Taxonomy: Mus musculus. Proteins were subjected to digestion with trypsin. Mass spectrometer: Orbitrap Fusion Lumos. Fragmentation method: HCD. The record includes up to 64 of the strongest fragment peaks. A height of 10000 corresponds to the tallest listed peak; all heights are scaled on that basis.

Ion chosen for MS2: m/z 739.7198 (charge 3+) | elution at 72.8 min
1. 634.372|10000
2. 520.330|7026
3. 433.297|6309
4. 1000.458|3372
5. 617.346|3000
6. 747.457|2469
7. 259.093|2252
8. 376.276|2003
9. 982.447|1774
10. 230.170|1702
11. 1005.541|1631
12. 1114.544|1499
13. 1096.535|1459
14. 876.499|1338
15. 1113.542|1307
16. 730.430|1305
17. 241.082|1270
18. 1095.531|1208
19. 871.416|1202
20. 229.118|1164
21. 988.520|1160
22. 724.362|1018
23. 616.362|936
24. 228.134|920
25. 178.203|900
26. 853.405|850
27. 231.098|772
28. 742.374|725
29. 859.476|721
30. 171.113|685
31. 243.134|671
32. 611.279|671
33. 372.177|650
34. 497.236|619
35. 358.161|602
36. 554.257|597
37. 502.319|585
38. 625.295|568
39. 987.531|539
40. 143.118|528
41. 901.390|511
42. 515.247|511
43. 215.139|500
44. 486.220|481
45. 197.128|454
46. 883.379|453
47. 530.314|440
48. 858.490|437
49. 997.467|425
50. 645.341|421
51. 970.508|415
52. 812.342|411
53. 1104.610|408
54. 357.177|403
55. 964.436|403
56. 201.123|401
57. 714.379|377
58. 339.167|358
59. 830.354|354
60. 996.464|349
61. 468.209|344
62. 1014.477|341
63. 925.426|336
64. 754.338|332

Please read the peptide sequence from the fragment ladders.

The precursor ion (m/z 739.7198, charge 3+) has a neutral mass of 2216.138 Da.

The y ions, taken from the C-terminus, build up from water plus a proton (19.018):
y1 376.276: +357.258 = K(+229.16)
y2 433.297: +57.021 = G
y3 520.330: +87.033 = S
y4 634.372: +114.042 = N
y5 747.457: +113.085 = L/I
y6 876.499: +129.042 = E
y7 1005.541: +129.042 = E
y8 1104.610: +99.069 = V
MH+ minus the last y ion: 1112.53 = a stretch that the mass alone does not identify

Start at 1.007 (a proton) and follow the b series from the N-terminus:
b2 171.113: +170.106 = a gap (could be A + V, or G + L/I, in either order)
b3 228.134: +57.021 = G
b? 515.247: +287.113 = a gap (could be T + W, in either order)
b? 742.374: +227.127 = a gap (could be A + R, or L/I + N, or Q + V, in either order)
b? 871.416: +129.042 = E
b? 1000.458: +129.042 = E
b? 1113.542: +113.084 = L/I

The steps fix <gap 170.106>G<gap 287.113><gap 227.127>EELVEELNSGK[+229.1629], where a mass stands for residues that they leave open. Read L as L or I.

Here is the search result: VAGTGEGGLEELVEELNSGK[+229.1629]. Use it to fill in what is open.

170.106: VA, 170.106 by calculation
287.113: TGE, 287.112 by calculation
227.127: GGL, 227.127 by calculation
Calculated mass 2216.138 Da; observed 2216.138 Da.

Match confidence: very high, 99%
Marked peaks:
634.372 y4
520.330 y3
433.297 y2
1000.458 b11
617.346 y4-NH3
747.457 y5
259.093 internal-EE
376.276 y1
982.447 b11-H2O
230.170 intact tag
1005.541 y7
1114.544 b12 isotope
1096.535 b12-H2O isotope
876.499 y6
1113.542 b12
730.430 y5-NH3
241.082 internal-EE-H2O
1095.531 b12-H2O
871.416 b10
229.118 internal-VE
988.520 y7-NH3
724.362 b9-H2O
616.362 y4-H2O
228.134 b3
853.405 b10-H2O
231.098 internal-EE-CO
742.374 b9
859.476 y6-NH3
171.113 b2
243.134 internal-LE
611.279 b8-H2O
372.177 internal-LEE
497.236 b6-H2O
358.161 internal-VEE
554.257 b7-H2O
502.319 y3-H2O
987.531 y7-H2O
143.118 a2
515.247 b6
215.139 internal-LE-CO
486.220 internal-EELN
858.490 y6-H2O
1104.610 y8
357.177 internal-ELN
201.123 internal-VE-CO
714.379 a9
339.167 internal-ELN-H2O